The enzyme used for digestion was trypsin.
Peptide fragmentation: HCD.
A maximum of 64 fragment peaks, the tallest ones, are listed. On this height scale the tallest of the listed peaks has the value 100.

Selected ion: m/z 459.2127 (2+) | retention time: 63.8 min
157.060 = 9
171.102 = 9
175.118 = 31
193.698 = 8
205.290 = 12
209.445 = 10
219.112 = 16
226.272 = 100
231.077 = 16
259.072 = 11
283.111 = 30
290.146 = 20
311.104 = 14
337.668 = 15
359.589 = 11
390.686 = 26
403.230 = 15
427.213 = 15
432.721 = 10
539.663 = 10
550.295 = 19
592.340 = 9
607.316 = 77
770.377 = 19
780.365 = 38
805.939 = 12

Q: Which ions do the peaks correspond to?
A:
* 175.12 = y1
* 290.15 = y2
* 403.23 = y3
* 550.30 = y4
* 607.32 = y5
* 770.38 = y6
* 311.10 = b2
* 283.11 = a2
* 427.21 = precursor-CH4SO++

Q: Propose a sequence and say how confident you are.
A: {"M[+15.9949]YGFLDR": "99%"}

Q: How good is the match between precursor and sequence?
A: Calculated m/z: 459.2129; error: -0.5 ppm.

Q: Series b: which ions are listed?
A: b2.

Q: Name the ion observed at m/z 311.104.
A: At m/z 311.104: b2, corresponding to the first 2 residues (MY), charge 1+.